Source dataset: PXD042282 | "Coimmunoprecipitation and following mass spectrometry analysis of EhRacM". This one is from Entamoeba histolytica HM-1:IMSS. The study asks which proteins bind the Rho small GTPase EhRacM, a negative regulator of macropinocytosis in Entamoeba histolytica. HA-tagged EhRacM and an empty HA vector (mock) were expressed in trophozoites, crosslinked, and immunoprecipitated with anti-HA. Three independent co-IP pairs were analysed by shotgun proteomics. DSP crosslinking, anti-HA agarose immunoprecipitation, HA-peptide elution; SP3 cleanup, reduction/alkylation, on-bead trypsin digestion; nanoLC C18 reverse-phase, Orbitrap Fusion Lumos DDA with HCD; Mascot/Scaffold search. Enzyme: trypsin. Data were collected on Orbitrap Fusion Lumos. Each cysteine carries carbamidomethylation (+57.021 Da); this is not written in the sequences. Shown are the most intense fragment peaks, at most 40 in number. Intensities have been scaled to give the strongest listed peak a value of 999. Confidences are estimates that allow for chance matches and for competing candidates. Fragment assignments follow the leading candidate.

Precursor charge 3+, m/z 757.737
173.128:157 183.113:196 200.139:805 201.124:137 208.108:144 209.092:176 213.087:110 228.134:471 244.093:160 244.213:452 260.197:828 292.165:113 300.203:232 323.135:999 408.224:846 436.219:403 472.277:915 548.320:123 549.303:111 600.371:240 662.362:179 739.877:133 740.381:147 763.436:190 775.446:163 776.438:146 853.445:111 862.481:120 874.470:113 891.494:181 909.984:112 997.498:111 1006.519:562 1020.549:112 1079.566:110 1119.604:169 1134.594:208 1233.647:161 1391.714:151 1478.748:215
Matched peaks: [(323.135, "b3-NH3"), (472.277, "y4"), (260.197, "y2"), (200.139, "internal-NI-CO"), (1006.519, "y8"), (228.134, "internal-NI"), (436.219, "b4-NH3"), (600.371, "y5"), (1478.748, "y13"), (1134.594, "b11-H2O"), (183.113, "internal-LS-H2O"), (763.436, "y6"), (891.494, "y7"), (662.362, "b6-H2O"), (209.092, "b2-NH3"), (1119.604, "y9"), (775.446, "b7-H2O"), (1233.647, "y10"), (244.093, "internal-DQ"), (173.128, "internal-LS-CO"), (1391.714, "y12"), (740.381, "y13^2 iso1"), (208.108, "b2-H2O"), (201.124, "internal-LS"), (739.877, "y13^2"), (548.320, "b5-H2O"), (862.481, "b8-H2O"), (292.165, "internal-YK"), (874.470, "y7-NH3"), (1020.549, "b10-H2O"), (909.984, "y16^2"), (997.498, "b18-H2O^2"), (853.445, "y15^2"), (549.303, "b5-NH3"), (213.087, "internal-PD")]
Candidate sequences:
- QPNIINLSGTNIDQYKPDLK	confident, 99%
Intensity explained: 84%
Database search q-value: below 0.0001
Taxon: Entamoeba histolytica